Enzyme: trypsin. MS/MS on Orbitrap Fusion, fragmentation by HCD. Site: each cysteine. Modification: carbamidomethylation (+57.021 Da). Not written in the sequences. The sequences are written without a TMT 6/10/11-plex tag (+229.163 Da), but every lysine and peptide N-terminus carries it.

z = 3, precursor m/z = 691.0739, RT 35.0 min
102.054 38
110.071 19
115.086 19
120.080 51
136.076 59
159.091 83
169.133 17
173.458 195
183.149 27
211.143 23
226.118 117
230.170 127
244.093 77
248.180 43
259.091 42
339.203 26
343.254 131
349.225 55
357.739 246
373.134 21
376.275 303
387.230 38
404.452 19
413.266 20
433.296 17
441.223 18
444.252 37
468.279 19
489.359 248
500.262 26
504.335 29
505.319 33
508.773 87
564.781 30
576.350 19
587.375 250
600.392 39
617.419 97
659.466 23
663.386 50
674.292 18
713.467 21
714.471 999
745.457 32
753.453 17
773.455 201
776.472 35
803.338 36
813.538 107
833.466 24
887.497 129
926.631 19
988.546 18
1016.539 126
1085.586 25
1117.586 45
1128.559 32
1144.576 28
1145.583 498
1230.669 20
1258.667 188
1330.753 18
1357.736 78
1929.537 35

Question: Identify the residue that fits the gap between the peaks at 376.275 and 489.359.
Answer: Observed difference: 113.084. Matching residue: leucine or isoleucine (L/I). Residue mass: 113.084.

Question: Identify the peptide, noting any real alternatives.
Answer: LPFWNEEIVPQIK
How sure: 0.99

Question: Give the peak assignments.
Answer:
Imm-E	102.054
Imm-F	120.080
Imm-W	159.091
int. PQ	226.118
cleaved tag	230.170
int. NE	244.093
int. EE	259.091
int. PQI	339.203
b1	343.254
y4-NH3(2+)	349.225
y4(2+)	357.739
int. NEE	373.134
y1	376.275
y2	489.359
b3	587.375
y3-NH3	600.392
y3	617.419
int. PFWNE	674.292
y4	714.471
a4	745.457
b4	773.455
int. PFWNEE	803.338
y5	813.538
b5	887.497
y6	926.631
a6	988.546
b6	1016.539
a7	1117.586
b7-NH3	1128.559
b7	1145.583
a8	1230.669
b8	1258.667
b9	1357.736

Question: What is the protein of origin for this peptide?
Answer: Phosphoglycerate mutase 2 (PGAM2, P15259), residues 164 to 176; it is shared, with other genes numbering 2.